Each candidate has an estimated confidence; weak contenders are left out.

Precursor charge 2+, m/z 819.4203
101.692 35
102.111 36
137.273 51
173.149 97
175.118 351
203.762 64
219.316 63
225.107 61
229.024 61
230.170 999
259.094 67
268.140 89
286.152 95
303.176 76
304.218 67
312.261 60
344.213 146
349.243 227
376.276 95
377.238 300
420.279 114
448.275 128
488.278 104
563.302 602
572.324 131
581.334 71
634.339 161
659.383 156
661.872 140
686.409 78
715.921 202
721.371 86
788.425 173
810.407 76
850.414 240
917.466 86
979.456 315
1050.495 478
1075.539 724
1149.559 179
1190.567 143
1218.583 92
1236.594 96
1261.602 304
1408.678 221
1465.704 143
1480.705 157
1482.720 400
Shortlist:
- (tmt)-FADASEEAVSVQR [0.99]
Mods: a TMT 6/10/11-plex tag on the N-terminus; Error: +0.1 ppm; Intensity explained: 71%; Cleavages seen: 12 of 12; Order not shown by the fragments: none
What each peak is:
y1 175.118
cleaved tag 230.170
int(EE) 259.094
y2-NH3 286.152
y2 303.176
a1 349.243
b1 377.238
a2 420.279
b2 448.275
b3 563.302
b4 634.339
y6 659.383
b5 721.371
y7 788.425
precursor-H2O(2+) 810.407
b6 850.414
y8 917.466
b7 979.456
b8 1050.495
y10 1075.539
b9 1149.559
y11 1190.567
b10-H2O 1218.583
b10 1236.594
y12 1261.602

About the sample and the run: The sample comes from Canis lupus familiaris. Conditions of this sample: strain: MDCK-II. The protein sample was treated with trypsin for digestion. For these measurements the instrument was Orbitrap Fusion Lumos.